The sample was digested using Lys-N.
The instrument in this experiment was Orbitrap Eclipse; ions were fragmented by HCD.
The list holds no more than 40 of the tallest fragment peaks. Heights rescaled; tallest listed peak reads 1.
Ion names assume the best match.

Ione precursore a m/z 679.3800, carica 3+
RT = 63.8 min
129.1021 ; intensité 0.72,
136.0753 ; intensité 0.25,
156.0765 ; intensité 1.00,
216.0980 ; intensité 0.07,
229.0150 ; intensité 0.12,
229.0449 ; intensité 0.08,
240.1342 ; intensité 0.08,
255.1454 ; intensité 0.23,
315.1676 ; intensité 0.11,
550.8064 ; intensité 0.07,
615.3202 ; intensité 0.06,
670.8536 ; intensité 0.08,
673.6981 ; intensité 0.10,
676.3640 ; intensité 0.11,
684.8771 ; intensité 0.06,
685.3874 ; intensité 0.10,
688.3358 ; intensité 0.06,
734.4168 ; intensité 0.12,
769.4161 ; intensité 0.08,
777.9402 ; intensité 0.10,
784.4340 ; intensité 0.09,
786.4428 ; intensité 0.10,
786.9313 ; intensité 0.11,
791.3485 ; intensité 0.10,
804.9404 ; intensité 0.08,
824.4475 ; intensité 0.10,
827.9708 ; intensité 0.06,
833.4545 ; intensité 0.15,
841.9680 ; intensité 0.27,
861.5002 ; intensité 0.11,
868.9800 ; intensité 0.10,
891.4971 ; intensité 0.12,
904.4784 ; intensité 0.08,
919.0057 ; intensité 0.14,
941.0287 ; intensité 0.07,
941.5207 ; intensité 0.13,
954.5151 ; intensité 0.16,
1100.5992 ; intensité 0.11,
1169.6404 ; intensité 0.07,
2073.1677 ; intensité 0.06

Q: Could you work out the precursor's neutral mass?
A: First m/z − 1.00728, then × 3: 2035.118 Da.

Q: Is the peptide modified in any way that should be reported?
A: No reportable modification.

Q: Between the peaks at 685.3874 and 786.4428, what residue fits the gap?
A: Measured gap 101.0554 versus residue mass 101.0477: a match to threonine (T).

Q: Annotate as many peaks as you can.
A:
mz,ion
156.08,y1 +H
255.15,y2 +V
676.36,y13^2+
804.94,y16^2+ +SGI
861.50,y17^2+ +L
919.01,y18^2+ +D
954.52,y19^2+ +A
315.17,b3 +KAD
685.39,b7
786.44,b8 +T
684.88,b14^2+
734.42,b15^2+ +V
777.94,b16^2+ +S
841.97,b17^2+ +Q
891.50,b18^2+ +V
941.03,b19^2+ +V
769.42,b8-NH3
833.45,b17-NH3^2+
673.70,precursor-NH3^3+
216.10,internal SQ

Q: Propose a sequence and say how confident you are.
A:
1. KADLSGITGARNLAVSQVVH: 99%